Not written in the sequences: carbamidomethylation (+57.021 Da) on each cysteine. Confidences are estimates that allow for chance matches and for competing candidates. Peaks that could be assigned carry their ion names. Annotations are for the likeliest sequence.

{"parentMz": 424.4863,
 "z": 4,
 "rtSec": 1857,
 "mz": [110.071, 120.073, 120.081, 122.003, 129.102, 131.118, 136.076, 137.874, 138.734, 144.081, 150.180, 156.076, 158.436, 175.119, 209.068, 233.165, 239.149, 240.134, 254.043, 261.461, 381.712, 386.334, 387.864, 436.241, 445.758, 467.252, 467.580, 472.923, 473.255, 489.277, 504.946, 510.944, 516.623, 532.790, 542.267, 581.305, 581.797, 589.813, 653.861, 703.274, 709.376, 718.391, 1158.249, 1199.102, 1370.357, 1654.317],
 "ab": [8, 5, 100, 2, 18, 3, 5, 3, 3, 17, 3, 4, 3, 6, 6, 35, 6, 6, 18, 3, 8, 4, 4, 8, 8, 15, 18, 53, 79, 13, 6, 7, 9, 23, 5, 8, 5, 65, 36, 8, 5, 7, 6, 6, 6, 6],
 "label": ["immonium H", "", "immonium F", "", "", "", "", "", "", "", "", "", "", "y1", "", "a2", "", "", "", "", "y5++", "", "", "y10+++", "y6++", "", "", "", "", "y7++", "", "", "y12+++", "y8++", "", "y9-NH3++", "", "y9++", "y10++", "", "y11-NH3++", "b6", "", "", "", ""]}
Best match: FLQKNSSKFHFRR
Confidence: 0.99
Mods: none | Calculated monoisotopic mass: 1693.9165 Da | From protein: Malonyl-CoA-acyl carrier protein transacylase, mitochondrial (MCAT, Q8IVS2) | Protein positions: 247-259 | Protein's organism: Homo sapiens | Neutral mass: 1693.916 Da | Stretches of unproven order: L2-Q3, F9-R12

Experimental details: The sample under study is from Homo sapiens. Protease used: trypsin. Which fragmentation method? HCD.